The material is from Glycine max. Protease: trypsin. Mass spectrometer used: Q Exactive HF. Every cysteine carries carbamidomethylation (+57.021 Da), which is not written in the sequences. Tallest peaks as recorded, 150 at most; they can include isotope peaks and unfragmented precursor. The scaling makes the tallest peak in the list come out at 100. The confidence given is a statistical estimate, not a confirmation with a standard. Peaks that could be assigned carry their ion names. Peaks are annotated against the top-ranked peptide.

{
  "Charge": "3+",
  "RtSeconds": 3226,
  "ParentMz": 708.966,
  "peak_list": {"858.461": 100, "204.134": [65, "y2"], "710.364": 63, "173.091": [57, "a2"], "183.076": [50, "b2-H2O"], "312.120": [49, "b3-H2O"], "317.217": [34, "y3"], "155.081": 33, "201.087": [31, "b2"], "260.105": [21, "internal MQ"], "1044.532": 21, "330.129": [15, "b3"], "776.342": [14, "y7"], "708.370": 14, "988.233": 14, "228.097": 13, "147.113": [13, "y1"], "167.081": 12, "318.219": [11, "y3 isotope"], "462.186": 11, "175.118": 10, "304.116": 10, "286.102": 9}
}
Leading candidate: EAEMQEADDTTKDDNDIGK
Estimated probability: 90%
PTMs: none
Chemical formula: C83H133N23O40S
Theoretical neutral mass: 2123.8801 Da
Bond coverage: 6 of 18
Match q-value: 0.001
Precursor neutral mass: 2123.876 Da
Order not fixed by the main ion series: E1-A2, M4-K12, D13-D16